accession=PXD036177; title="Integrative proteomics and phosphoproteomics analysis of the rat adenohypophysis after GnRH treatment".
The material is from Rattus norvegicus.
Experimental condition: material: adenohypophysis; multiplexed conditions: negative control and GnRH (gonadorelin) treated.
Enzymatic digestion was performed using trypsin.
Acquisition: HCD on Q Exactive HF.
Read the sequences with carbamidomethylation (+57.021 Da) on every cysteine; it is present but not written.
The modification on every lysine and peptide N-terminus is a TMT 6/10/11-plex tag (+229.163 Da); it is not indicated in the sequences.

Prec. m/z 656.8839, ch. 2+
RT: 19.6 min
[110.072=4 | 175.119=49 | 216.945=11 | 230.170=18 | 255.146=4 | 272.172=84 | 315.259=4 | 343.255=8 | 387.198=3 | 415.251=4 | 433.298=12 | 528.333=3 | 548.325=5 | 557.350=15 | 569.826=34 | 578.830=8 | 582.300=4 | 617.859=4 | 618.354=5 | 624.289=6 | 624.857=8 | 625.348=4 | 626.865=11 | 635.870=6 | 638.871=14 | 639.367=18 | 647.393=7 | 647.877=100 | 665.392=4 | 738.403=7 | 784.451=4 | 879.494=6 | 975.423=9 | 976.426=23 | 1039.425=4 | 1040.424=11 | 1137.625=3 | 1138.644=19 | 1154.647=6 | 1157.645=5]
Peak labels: 175.119 = y1+ | 387.198 = y3+ | 343.255 = b1+ | 557.350 = b3+ | 1138.644 = b8+ | 569.826 = b8++ | 625.348 = y5-NH3+ | 738.403 = y6-H2O+ | 315.259 = a1+ | 647.877 = precursor-H2O++ | 230.170 = whole tag
Suggested sequence: IVDNVRPDR
Certainty: 0.95
Other candidates: n/a
Modified residues: only the fixed ones | Explained intensity: 47% | Bonds covered: 4 of 8 | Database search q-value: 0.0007